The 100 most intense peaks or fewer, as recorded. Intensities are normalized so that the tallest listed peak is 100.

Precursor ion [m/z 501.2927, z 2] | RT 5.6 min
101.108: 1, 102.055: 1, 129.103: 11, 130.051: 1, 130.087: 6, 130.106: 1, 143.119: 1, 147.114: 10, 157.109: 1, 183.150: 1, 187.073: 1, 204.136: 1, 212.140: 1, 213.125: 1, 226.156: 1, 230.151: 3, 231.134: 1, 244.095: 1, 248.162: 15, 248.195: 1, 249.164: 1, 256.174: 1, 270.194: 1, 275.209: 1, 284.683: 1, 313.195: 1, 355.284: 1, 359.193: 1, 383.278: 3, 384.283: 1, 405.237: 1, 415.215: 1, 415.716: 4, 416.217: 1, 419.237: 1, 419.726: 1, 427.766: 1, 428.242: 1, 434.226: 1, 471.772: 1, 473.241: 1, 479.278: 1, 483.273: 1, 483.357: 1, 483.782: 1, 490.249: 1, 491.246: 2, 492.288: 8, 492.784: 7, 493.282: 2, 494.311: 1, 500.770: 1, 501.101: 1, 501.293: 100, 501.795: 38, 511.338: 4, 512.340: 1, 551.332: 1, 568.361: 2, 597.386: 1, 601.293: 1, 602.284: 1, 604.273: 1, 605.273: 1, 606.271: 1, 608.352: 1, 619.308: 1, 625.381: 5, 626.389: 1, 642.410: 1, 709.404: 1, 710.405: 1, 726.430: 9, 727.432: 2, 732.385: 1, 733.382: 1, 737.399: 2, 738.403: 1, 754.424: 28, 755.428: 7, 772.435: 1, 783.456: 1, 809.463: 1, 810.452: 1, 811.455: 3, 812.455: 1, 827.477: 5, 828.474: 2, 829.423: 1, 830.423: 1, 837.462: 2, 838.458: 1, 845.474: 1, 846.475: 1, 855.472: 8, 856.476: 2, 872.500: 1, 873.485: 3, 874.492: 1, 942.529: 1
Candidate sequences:
1. RLIQGGETK (99%)
Calculated monoisotopic mass: 1000.5665 Da
Mass error: +4.3 ppm
Bond coverage: 8 of 8
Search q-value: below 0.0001
Protein match: Protein FixC (DEACI_2543, A0A8S0VXG4)
Position in protein: 266-274
Neutral mass: 1000.571 Da
Order not fixed by the main ion series: none
Ion assignments:
ion	m/z
imm K	101.108
imm E	102.055
y1-H2O+	129.103
y1-NH3+	130.087
y1-H2O+ M+1	130.106
y1+	147.114
internal GE	187.073
y2-H2O+	230.151
y2-NH3+	231.134
internal GGE	244.095
y2+	248.162
y2+ M+1	249.164
b4++	256.174
b2+	270.194
b5++	284.683
b6++	313.195
a3+	355.284
y3-H2O+	359.193
b3+	383.278
b3+ M+1	384.283
y4-H2O+	416.217
b8-H2O++	419.237
b8-NH3++	419.726
b8++	428.242
y4+	434.226
y5-H2O+	473.241
y5+	491.246
precursor-H2O++	492.288
b4-NH3+	494.311
precursor++	501.293
precursor++ M+1	501.795
b4+	511.338
b4+ M+1	512.340
b5-NH3+	551.332
b5+	568.361
a6+	597.386
y6-H2O+	601.293
y6-NH3+	602.284
b6-NH3+	608.352
y6+	619.308
b6+	625.381
b6+ M+1	626.389
a7+	726.430
a7+ M+1	727.432
b7-NH3+	737.399
b7-NH3+ M+1	738.403
b7+	754.424
b7+ M+1	755.428
a8+	827.477
a8+ M+1	828.474
b8-H2O+	837.462
b8-H2O+ M+1	838.458
y8+	845.474
y8+ M+1	846.475
b8+	855.472
b8+ M+1	856.476

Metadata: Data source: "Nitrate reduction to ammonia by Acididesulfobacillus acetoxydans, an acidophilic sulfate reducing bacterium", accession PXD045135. The sample material stems from Acididesulfobacillus acetoxydans. The sample: strain: DSM 29876; material: cells; medium: anoxic basal medium with glycerol and yeast extract; time: mid-exponential phase; treatment: nitrate as electron acceptor (20 mM nitrate). Protease: trypsin. Mass spectrometer Orbitrap Exploris 480, fragmentation HCD.